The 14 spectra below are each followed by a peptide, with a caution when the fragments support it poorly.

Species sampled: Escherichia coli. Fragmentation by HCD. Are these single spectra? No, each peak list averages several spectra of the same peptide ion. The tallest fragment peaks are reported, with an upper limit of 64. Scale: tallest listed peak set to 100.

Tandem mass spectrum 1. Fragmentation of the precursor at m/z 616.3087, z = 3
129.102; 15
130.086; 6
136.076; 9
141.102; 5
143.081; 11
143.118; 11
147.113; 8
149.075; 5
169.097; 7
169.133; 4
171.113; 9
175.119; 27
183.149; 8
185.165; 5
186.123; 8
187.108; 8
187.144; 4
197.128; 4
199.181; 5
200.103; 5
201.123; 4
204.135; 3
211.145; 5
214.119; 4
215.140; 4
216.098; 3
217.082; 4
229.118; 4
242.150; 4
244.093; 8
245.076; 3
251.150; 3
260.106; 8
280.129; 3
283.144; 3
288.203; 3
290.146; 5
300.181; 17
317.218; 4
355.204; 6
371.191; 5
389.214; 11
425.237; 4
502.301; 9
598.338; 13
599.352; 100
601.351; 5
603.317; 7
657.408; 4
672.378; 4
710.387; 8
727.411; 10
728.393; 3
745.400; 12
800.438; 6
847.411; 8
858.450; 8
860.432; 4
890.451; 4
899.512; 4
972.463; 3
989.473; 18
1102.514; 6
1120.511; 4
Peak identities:
143.081: b2
175.119: y1
183.149: PI-CO internal
186.123: a3
200.103: AQ internal
211.145: PI internal
214.119: b3
216.098: NE-CO internal
244.093: NE internal
260.106: MQ internal
290.146: y2
300.181: y5²⁺
355.204: y6-H2O²⁺
389.214: y3
425.237: PIVD internal
502.301: y4
599.352: y5
710.387: y6-NH3
727.411: y6
858.450: y7
860.432: b8
989.473: b9
1120.511: b10
Top candidate: AAAQK[Carboxymethyl]AFNEMQPIVDR - firm
PTMs: carboxymethylation on K5
Elemental formula: C79H127N23O26S
Theoretical neutral mass: 1845.9043 Da
Source protein: Small ribosomal subunit protein bS20 (rpsT, P0A7U7)

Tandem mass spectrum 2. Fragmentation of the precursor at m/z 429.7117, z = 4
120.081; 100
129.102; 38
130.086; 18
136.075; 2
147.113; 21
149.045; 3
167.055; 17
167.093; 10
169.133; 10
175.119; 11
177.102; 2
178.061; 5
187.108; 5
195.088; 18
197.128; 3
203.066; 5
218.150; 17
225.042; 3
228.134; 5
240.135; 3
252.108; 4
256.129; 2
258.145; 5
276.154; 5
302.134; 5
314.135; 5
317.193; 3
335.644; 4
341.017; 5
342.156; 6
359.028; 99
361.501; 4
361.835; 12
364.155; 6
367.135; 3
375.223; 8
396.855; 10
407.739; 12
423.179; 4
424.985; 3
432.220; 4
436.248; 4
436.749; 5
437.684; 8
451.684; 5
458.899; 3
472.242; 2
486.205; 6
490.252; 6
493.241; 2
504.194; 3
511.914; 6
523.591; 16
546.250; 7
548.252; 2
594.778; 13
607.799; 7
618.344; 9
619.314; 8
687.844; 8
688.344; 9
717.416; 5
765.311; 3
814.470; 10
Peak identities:
120.081: Imm-F
129.102: y1-H2O
130.086: y1-NH3
147.113: y1
252.108: HGG internal
258.145: y2-H2O
276.154: y2
375.223: y3
407.739: y7²⁺
451.684: b8²⁺
472.242: y4-H2O
490.252: y4
618.344: y5
717.416: y6
765.311: b7
814.470: y7
Top candidate: [Carboxymethyl]-FGHHGGNHPVKDVEK - firm
PTMs: carboxymethylation on the N-terminus
Elemental formula: C75H110N24O23
Theoretical neutral mass: 1714.8176 Da
Source protein: Carbamoyl phosphate synthase small chain (carA, P0A6F1)

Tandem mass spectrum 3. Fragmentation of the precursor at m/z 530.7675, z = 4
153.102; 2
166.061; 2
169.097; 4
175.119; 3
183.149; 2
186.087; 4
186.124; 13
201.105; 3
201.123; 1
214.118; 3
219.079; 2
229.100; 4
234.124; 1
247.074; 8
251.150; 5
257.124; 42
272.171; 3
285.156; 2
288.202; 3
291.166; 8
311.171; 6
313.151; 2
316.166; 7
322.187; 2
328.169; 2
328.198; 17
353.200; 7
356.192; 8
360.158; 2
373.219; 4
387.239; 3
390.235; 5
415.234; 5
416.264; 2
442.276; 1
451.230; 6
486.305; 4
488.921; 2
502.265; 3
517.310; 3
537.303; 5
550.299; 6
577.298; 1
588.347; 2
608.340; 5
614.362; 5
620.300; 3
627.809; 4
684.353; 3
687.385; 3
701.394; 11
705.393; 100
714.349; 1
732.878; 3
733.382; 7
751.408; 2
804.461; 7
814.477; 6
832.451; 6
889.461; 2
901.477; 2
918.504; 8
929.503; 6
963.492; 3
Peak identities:
175.119: y1
251.150: b2
288.202: y2
322.187: b3
416.264: y3
451.230: b4
517.310: y4
550.299: b5
588.347: y5
751.408: y6
Top candidate: IHAEVPLS[Acetyl]EM[Oxidation]FGYATQLR - good
PTMs: acetylation on S8 and oxidation on M10
Elemental formula: C95H146N24O29S
Theoretical neutral mass: 2119.0408 Da
Source protein: Elongation factor G (fusA, P0A6M8)

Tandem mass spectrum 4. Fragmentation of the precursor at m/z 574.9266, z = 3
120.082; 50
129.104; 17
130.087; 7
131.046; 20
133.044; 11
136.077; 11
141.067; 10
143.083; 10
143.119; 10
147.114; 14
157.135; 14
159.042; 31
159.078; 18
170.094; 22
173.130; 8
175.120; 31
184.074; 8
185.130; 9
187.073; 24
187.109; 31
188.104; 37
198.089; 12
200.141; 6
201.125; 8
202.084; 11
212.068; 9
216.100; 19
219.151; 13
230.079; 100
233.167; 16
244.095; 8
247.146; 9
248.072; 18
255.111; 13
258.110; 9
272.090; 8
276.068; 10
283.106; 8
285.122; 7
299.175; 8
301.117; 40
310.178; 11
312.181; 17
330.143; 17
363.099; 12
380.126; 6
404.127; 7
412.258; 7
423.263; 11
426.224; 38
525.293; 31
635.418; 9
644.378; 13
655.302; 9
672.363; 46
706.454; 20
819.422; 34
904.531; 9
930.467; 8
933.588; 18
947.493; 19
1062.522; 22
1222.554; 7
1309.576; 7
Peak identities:
120.082: Imm-F
131.046: a1
133.044: Imm-C(cam)
143.083: AA internal
157.135: AL-CO internal
159.042: b1
173.130: LS-CO internal
175.120: y1
185.130: AL internal
201.125: LS internal
202.084: a2
212.068: b2-H2O
216.100: DQ-CO internal
219.151: FV-CO internal
230.079: b2
244.095: DQ internal
247.146: FV internal
248.072: SC[Carbamidomethyl] internal
276.068: C[Carbamidomethyl]D internal
283.106: b3-H2O
301.117: b3
312.181: y2
363.099: SC[Carbamidomethyl]D internal
404.127: C[Carbamidomethyl]DQ internal
426.224: y3
525.293: y4
655.302: y10²⁺
672.363: y5
930.467: y7-NH3
947.493: y7
1062.522: y8
1222.554: y9
1309.576: y10
Top candidate: [Carbamyl]-DAALSC[Carbamidomethyl]DQFFVNHR - firm
PTMs: carbamylation on the N-terminus and carbamidomethylation on C6
Elemental formula: C73H107N23O24S
Theoretical neutral mass: 1721.7580 Da
Source protein: Small ribosomal subunit protein uS2 (rpsB, P0A7V0)

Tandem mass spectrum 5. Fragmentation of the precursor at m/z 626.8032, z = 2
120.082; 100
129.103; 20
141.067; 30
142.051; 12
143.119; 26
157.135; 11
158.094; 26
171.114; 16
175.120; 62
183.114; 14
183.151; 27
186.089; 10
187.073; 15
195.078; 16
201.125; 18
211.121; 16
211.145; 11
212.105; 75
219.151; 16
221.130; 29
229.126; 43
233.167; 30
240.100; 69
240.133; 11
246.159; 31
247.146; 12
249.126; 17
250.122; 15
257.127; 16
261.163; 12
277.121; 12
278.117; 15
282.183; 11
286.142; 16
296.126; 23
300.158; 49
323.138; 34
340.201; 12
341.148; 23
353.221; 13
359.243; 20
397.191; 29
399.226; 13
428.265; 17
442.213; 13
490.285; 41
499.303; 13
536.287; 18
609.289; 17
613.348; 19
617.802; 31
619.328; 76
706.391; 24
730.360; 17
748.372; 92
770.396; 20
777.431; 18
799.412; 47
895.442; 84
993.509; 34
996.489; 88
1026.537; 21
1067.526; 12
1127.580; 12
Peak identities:
120.082: Imm-F
158.094: a1
175.120: y1
186.089: b1
221.130: TF-CO internal
240.100: b2-NH3
246.159: y2
249.126: TF internal
257.127: b2
277.121: FE internal
341.148: b3-NH3
359.243: y3
490.285: y4
617.802: precursor-H2O²⁺
619.328: y5
730.360: y6-H2O
748.372: y6
895.442: y7
996.489: y8
1067.526: y9
Top candidate: [Carbamidomethyl]-QATFEEMIAR - firm
PTMs: carbamidomethylation on the N-terminus
Elemental formula: C53H85N15O18S
Theoretical neutral mass: 1251.5918 Da
Source protein: Large ribosomal subunit protein uL13 (rplM, P0AA10)

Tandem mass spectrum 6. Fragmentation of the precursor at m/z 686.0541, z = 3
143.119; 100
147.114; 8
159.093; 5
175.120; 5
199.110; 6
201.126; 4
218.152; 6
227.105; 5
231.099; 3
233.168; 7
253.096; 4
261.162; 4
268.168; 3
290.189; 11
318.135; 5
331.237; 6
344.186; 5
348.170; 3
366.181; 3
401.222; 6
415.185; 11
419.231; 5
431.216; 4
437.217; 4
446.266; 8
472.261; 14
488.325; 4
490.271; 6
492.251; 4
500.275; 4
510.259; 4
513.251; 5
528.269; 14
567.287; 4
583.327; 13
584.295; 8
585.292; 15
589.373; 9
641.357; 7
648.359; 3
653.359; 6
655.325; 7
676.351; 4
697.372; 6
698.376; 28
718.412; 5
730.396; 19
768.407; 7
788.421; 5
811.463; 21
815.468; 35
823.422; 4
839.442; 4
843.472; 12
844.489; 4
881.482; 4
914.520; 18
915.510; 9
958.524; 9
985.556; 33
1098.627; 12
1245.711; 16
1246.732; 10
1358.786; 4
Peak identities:
143.119: a1
147.114: y1
201.126: y2-NH3
218.152: y2
231.099: TE internal
233.168: IF-CO internal
253.096: HD internal
261.162: IF internal
268.168: b2
318.135: STE internal
331.237: y3
344.186: TEL internal
366.181: HDI internal
415.185: PSTE internal
431.216: STEL internal
437.217: HDIA internal
446.266: y4
513.251: LFHD internal
528.269: PSTEL internal
567.287: b5-H2O
583.327: y5
585.292: b5
641.357: PSTELI internal
698.376: b6
730.396: y6
811.463: b7
843.472: y7
844.489: y7 isotope
914.520: y8
915.510: y8 isotope
958.524: b8
985.556: y9
1245.711: y11
1246.732: y11 isotope
1358.786: y12
Top candidate: [Carbamidomethyl]-LPSTELIFIAALFHDIAK - firm
PTMs: carbamidomethylation on the N-terminus
Elemental formula: C98H154N22O26
Theoretical neutral mass: 2055.1405 Da
Source protein: Bifunctional uridylyltransferase/uridylyl-removing enzyme (glnD, P27249)

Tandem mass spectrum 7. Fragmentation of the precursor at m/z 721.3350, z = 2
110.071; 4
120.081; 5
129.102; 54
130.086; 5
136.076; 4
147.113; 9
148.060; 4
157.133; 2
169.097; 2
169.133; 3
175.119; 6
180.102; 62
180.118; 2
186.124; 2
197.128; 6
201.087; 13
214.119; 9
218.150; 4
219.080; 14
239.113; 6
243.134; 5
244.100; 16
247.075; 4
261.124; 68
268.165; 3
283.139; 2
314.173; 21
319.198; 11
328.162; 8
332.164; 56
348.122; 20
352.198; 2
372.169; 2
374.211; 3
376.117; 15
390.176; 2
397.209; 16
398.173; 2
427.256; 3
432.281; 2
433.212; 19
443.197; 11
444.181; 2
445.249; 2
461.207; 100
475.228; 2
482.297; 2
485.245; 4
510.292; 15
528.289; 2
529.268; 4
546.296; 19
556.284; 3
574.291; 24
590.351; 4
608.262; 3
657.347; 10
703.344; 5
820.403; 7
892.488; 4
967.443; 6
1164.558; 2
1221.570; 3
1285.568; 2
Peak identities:
120.081: Imm-F
129.102: a1
130.086: y1-NH3
147.113: y1
186.124: a2
214.119: b2
218.150: y2
319.198: y3
328.162: b3
432.281: y4
475.228: b4
590.351: y6
820.403: y8
967.443: y9
1164.558: y11-CH4SO
1221.570: y12-CH4SO
1285.568: y12
Top candidate: [Carbamidomethyl]-VGNFM[Oxidation]DDSAITAK - firm
PTMs: carbamidomethylation on the N-terminus and oxidation on M5
Elemental formula: C60H96N16O23S
Theoretical neutral mass: 1440.6555 Da
Source protein: Osmotically-inducible protein Y (osmY, P0AFH8)

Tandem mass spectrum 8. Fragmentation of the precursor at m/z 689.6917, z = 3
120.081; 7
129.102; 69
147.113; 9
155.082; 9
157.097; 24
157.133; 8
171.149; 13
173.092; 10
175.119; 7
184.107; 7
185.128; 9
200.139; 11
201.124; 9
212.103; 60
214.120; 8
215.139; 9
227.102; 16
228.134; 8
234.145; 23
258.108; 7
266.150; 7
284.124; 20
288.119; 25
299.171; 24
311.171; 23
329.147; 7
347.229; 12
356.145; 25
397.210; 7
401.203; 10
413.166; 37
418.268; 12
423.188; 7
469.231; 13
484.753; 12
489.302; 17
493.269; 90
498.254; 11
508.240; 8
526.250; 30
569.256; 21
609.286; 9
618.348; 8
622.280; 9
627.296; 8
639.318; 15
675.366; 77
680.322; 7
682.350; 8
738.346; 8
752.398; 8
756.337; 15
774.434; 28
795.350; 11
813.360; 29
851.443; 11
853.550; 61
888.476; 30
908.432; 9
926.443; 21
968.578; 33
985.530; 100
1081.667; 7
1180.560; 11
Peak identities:
129.102: a1
147.113: y1
155.082: GP internal
157.097: b1
157.133: AL-CO internal
173.092: TA internal
184.107: PN-CO internal
185.128: AL internal
201.124: y4-NH3²⁺
212.103: PN internal
214.120: b2
215.139: IT internal
227.102: PE internal
234.145: y2
258.108: GEA internal
284.124: GPE internal
288.119: TAD internal
311.171: b3
329.147: GEAA internal
347.229: y3
356.145: PEE internal
397.210: ADIP internal
401.203: ITAD internal
413.166: GPEE internal
418.268: y4
469.231: PEEI internal
484.753: y10-NH3²⁺
489.302: y5
493.269: y10²⁺
569.256: b5
618.348: y6
675.366: y7
774.434: y8
888.476: y9
985.530: y10
Top candidate: [Carbamyl]-LGPEEITADIPNVGEAALSK - firm
PTMs: carbamylation on the N-terminus
Elemental formula: C89H147N23O33
Theoretical neutral mass: 2066.0532 Da
Source protein: DNA-directed RNA polymerase subunit beta (rpoB, P0A8V2)

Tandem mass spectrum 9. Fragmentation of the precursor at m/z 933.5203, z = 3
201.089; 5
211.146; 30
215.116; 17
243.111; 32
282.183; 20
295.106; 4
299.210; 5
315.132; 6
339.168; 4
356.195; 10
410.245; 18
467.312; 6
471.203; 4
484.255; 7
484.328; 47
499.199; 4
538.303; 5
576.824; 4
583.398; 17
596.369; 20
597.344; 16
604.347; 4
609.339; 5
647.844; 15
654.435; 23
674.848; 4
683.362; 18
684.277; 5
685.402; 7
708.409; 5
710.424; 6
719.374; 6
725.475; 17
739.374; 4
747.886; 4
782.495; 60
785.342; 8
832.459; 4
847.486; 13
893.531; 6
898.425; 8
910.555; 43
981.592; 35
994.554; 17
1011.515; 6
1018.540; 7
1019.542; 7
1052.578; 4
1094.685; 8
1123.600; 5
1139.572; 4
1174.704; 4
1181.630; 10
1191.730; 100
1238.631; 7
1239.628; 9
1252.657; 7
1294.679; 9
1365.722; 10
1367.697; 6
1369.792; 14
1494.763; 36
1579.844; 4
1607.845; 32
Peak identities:
201.089: AE internal
211.146: IP internal
215.116: a2
243.111: b2
282.183: PLA internal
315.132: NAE internal
339.168: b3-NH3
356.195: b3
410.245: PLAQ internal
484.255: b4
484.328: y4
538.303: PLAQGA internal
583.398: y5
596.369: y12²⁺
597.344: b5
647.844: b10²⁺
654.435: y6
674.848: b11-NH3²⁺
683.362: b11²⁺
710.424: b6
725.475: y7
739.374: b12-NH3²⁺
747.886: b12²⁺
782.495: y8
847.486: b7
893.531: y9-NH3
910.555: y9
981.592: y10
994.554: b8
1094.685: y11
1174.704: y12-NH3
1191.730: y12
1294.679: b10
1365.722: b11
1494.763: b12
1579.844: a13
1607.845: b13
Top candidate: [Carbamidomethyl]-NALQLLHFWNAEIPLAQGAAVPLVR - firm
PTMs: carbamidomethylation on the N-terminus
Elemental formula: C130H204N36O33
Theoretical neutral mass: 2797.5392 Da
Source protein: Non-specific ribonucleoside hydrolase RihC (rihC, P22564)

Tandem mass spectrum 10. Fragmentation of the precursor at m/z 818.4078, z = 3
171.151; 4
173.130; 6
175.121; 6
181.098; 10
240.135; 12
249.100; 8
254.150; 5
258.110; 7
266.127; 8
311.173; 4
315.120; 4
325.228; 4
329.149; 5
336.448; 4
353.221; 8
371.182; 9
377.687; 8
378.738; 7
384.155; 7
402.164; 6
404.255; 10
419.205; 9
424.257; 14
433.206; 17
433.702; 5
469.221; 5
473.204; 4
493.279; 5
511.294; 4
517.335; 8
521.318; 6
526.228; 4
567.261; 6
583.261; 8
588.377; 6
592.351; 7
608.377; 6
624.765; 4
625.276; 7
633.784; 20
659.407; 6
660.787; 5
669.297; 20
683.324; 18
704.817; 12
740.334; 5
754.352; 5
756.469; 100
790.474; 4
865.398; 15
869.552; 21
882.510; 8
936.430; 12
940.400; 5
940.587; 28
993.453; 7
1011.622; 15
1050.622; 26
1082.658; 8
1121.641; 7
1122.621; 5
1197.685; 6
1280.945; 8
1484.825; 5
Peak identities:
240.135: PAA internal
258.110: DAA internal
329.149: DAAA internal
353.221: AALP internal
378.738: y8²⁺
404.255: y4
424.257: PAALA internal
511.294: PAALAS internal
517.335: y5
588.377: y6
659.407: y7
756.469: y8
869.552: y9
940.587: y10
1011.622: y11
1082.658: y12
1197.685: y13
Top candidate: [Succinyl]-GGGRPDMAQAGGTDAAALPAALASVK - good
PTMs: succinylation on the N-terminus
Elemental formula: C102H169N31O37S
Theoretical neutral mass: 2452.2016 Da
Source protein: Alanine--tRNA ligase (alaS, P00957)

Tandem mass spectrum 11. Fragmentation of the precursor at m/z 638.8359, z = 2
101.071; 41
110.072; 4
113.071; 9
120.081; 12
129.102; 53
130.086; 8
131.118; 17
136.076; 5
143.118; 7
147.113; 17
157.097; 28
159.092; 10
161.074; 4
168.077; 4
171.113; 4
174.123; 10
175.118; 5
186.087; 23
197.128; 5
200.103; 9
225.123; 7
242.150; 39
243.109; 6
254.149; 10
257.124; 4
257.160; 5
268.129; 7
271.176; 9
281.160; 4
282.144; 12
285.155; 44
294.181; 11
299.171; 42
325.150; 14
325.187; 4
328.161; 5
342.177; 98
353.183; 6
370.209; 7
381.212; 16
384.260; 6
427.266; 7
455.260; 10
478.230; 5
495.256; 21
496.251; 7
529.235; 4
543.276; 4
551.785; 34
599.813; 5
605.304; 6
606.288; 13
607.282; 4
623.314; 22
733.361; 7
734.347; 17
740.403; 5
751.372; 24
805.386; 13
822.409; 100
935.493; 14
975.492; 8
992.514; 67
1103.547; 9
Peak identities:
101.071: Imm-Q
120.081: Imm-F
129.102: a1
130.086: y1-NH3
143.118: GI-CO internal
147.113: y1
157.097: b1
171.113: GI internal
186.087: QG internal
200.103: AQ internal
242.150: GIA internal
243.109: QN internal
257.124: QQ internal
257.160: a2
268.129: b2-NH3
285.155: b2
294.181: y2
299.171: QGI internal
325.150: b3-NH3
328.161: AQQ internal
342.177: b3
370.209: QGIA internal
381.212: y3
427.266: a4
455.260: b4
478.230: y4-NH3
495.256: y4
496.251: y4 isotope
551.785: y10-H2O²⁺
605.304: y5-H2O
606.288: y5-NH3
607.282: y5-NH3 isotope
623.314: y5
733.361: y6-H2O
734.347: y6-NH3
751.372: y6
805.386: y7-NH3
822.409: y7
935.493: y8
975.492: y9-NH3
992.514: y9
1103.547: y10-NH3
Top candidate: [Carbamyl]-LQGIAQQNSFK - firm
PTMs: carbamylation on the N-terminus
Elemental formula: C55H89N17O18
Theoretical neutral mass: 1275.6571 Da

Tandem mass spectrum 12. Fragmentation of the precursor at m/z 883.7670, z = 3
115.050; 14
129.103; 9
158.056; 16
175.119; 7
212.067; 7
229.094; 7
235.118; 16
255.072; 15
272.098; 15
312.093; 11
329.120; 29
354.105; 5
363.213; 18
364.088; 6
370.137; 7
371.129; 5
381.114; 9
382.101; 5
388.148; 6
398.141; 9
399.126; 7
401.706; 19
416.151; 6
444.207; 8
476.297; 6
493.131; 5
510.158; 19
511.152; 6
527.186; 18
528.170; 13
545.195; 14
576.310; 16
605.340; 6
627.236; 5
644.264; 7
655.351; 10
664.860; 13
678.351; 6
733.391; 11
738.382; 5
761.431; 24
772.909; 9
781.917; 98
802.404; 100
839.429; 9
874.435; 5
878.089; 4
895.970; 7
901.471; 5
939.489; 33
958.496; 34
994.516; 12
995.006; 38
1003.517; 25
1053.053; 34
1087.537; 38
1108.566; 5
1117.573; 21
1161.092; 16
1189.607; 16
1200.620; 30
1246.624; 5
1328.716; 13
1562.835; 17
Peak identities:
158.056: b1
175.119: y1
235.118: PH internal
255.072: b2-NH3
272.098: b2
312.093: b3-NH3
329.120: b3
363.213: PHK internal
388.148: NGSE internal
398.141: b4-H2O
399.126: b4-NH3
401.706: y7²⁺
416.151: b4
444.207: SEVQ internal
476.297: PHKI internal
527.186: b5-H2O
528.170: b5-NH3
545.195: b5
576.310: y5
605.340: PHKIE internal
627.236: b6-NH3
644.264: b6
664.860: y12²⁺
733.391: y13²⁺
772.909: y14-H2O²⁺
781.917: y14²⁺
802.404: y7
839.429: y15²⁺
878.089: precursor-NH3³⁺
895.970: y16²⁺
901.471: y8
939.489: y17²⁺
958.496: y9
994.516: y18-H2O²⁺
995.006: y18-NH3²⁺
1003.517: y18²⁺
1053.053: y19²⁺
1087.537: y10
1108.566: y20-H2O²⁺
1117.573: y20²⁺
1161.092: y21²⁺
1189.607: y22²⁺
1200.620: y11
1246.624: y23²⁺
1328.716: y12
1562.835: y14
Top candidate: [Carbamyl]-NNGSEVQSLDPHKIEGVPESNISR - firm
PTMs: carbamylation on the N-terminus
Elemental formula: C109H177N35O42
Theoretical neutral mass: 2648.2790 Da
Source protein: Periplasmic oligopeptide-binding protein OppA (oppA, P23843)

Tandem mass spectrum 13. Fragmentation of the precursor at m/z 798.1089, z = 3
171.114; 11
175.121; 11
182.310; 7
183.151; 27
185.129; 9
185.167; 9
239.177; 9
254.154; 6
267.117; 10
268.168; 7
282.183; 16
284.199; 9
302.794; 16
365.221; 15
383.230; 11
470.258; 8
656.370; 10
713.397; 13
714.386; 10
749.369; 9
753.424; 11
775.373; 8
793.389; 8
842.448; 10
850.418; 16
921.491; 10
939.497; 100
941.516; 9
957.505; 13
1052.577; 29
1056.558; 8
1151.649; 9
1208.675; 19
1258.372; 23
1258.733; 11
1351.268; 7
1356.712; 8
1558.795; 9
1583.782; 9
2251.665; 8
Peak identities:
171.114: b2
185.129: LA internal
268.168: GIP internal
282.183: PLA internal
284.199: b3
383.230: PLAT internal
470.258: y9²⁺
656.370: y6
713.397: y7
714.386: y14²⁺
842.448: y8
921.491: y9-H2O
939.497: y9
1052.577: y10
1151.649: y11
1208.675: y12
1356.712: y13
Top candidate: IGIPLATIGEAF[Deamidated]GVLPEGHTLSAK - good
PTMs: deamidation on F12
Elemental formula: C110H178N26O33
Theoretical neutral mass: 2391.3050 Da
Source protein: Redox-sensitive transcriptional activator SoxR (soxR, P0ACS2)

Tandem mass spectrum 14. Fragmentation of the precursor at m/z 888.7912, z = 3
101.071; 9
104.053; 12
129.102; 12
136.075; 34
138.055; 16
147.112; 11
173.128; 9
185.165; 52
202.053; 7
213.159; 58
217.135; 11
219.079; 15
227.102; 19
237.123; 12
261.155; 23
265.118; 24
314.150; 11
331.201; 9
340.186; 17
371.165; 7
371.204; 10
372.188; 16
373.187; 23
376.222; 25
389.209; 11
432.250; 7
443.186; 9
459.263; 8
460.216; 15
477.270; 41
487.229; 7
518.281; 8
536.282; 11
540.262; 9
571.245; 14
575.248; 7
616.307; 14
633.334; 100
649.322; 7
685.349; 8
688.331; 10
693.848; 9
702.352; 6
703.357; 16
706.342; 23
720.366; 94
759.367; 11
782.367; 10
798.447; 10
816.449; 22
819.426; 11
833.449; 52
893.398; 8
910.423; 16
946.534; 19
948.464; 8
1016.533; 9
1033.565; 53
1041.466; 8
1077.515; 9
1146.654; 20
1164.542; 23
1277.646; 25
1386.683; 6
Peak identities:
101.071: Imm-Q
104.053: Imm-M
129.102: y1-H2O
136.075: Imm-Y
147.112: y1
185.165: a2
213.159: b2
227.102: PE internal
237.123: YT-CO internal
261.155: y2
265.118: YT internal
340.186: PEI internal
371.204: y3-H2O
372.188: y3-NH3
373.187: QMI internal
376.222: b3
389.209: y3
459.263: b4-H2O
460.216: QMIS internal
477.270: b4
487.229: PFQN internal
536.282: y4
540.262: PEIAE internal
616.307: y5-NH3
633.334: y5
685.349: b6-H2O
702.352: y6-H2O
720.366: y6
816.449: b7
833.449: y7
946.534: y8
1016.533: b9
1033.565: y9
1146.654: y10
Top candidate: VLYTPEIAENQ[Deamidated]QMISLLSPFQNK - tentative / VLYTPEIAENQQ[Deamidated]MISLLSPFQNK - speculative / VLYTPEIAEN[Deamidated]QQMISLLSPFQNK - speculative
These differ only in where the modification sits.
Source protein: Protein UshA (ushA, P07024)